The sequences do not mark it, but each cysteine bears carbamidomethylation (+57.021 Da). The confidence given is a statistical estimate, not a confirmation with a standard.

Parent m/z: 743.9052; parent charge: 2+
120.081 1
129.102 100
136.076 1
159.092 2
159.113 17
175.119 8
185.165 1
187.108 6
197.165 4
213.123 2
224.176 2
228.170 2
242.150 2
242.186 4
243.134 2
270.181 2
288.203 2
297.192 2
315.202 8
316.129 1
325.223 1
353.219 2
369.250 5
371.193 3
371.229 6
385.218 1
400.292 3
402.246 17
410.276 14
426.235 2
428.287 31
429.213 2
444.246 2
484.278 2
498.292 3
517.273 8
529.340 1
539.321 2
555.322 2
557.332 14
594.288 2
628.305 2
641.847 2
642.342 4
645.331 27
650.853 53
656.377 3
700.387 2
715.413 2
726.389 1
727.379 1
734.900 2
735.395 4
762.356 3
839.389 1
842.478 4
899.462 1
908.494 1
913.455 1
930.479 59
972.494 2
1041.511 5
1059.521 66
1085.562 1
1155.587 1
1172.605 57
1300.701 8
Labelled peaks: 175.119 [y1]; 288.203 [y2]; 402.246 [y3]; 517.273 [y4]; 645.331 [y5]; 930.479 [y7]; 1059.521 [y8]; 1172.605 [y9]; 1300.701 [y10]; 650.853 [y10++]; 700.387 [y11++]; 187.108 [b2]; 315.202 [b3]; 428.287 [b4]; 557.332 [b5]; 842.478 [b7]; 1085.562 [b9]; 385.218 [y3-NH3]; 628.305 [y5-NH3]; 727.379 [y6-NH3]; 913.455 [y7-NH3]; 1041.511 [y8-H2O]; 1155.587 [y9-NH3]; 641.847 [y10-H2O++]; 642.342 [y10-NH3++]; 297.192 [b3-H2O]; 410.276 [b4-H2O]; 539.321 [b5-H2O]; 159.113 [a2]; 400.292 [a4]; 734.900 [p-H2O++]; 735.395 [p-NH3++]; 228.170 [internal VK]; 242.186 [internal KL]; 243.134 [internal LE]; 316.129 [internal EW]; 353.219 [internal KLE-H2O]; 371.229 [internal KLE]; 429.213 [internal LEW]; 159.092 [Imm-W]
Assignment: SVKLEWVQDNIR (0.99)
Mods: none
Elemental formula: C66H107N19O20
Calculated mass: 1485.7940 Da
Mass error: +1.3 ppm
Backbone bonds with an ion: 10 of 11
Protein match: Pre-mRNA-processing factor 6 (PRPF6, O94906)
Protein positions: 681-692

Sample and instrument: Source species: Homo sapiens. Proteins were digested with trypsin. Fragmented by HCD.